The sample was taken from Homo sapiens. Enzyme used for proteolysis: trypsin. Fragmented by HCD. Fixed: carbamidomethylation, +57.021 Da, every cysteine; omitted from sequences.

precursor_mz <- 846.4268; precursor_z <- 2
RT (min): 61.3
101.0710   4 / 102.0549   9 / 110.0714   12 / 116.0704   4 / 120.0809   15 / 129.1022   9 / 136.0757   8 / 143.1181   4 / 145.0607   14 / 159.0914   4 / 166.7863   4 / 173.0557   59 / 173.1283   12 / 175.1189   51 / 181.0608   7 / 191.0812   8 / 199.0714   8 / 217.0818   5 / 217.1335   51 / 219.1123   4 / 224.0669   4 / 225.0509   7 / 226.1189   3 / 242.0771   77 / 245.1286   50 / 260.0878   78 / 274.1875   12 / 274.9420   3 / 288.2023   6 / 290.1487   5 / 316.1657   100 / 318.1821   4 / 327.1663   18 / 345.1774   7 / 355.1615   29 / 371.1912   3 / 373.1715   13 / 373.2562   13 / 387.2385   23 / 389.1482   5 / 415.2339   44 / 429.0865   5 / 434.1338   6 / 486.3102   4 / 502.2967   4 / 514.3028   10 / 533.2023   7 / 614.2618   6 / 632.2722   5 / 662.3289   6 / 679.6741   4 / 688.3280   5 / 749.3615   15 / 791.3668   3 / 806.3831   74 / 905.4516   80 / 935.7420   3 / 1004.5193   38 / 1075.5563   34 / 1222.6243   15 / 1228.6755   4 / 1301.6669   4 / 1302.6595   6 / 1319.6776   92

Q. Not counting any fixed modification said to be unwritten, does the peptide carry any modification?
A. Yes, it has carbamylation on the N-terminus.

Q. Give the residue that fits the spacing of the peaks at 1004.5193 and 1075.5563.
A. The match is alanine (A): gap 71.0370, residue mass 71.0371.

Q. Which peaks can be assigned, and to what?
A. 175.1189 [y1], 274.1875 [y2], 373.2562 [y3], 502.2967 [y4], 662.3289 [y5], 749.3615 [y6], 806.3831 [y7], 905.4516 [y8], 1004.5193 [y9], 1075.5563 [y10], 1222.6243 [y11], 1319.6776 [y12], 173.0557 [b1], 260.0878 [b2], 373.1715 [b3], 688.3280 [b6], 1301.6669 [y12-H2O], 1302.6595 [y12-NH3], 242.0771 [b2-H2O], 355.1615 [b3-H2O], 145.0607 [a1], 345.1774 [a3], 217.1335 [int(PF-CO)], 219.1123 [int(FA)], 245.1286 [int(PF)], 316.1657 [int(PFA)], 318.1821 [int(FAV)], 389.1482 [int(CEV)], 415.2339 [int(PFAV)], 434.1338 [int(GSCE)], 514.3028 [int(PFAVV)], 102.0549 [E immonium], 120.0809 [F immonium]

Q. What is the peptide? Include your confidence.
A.
#1 (carb)-ESIPFAVVGSCEVVR (prob. 99%)

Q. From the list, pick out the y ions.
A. y1, y2, y3, y4, y5, y6, y7, y8, y9, y10, y11 and y12.

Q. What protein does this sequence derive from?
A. Septin-1 (SEPTIN1, Q8WYJ6), residues 226 to 240.

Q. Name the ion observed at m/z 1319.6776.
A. At m/z 1319.6776 the ion is y12, which denotes the last 12 residues (PFAVVGSCEVVR), charge 1+.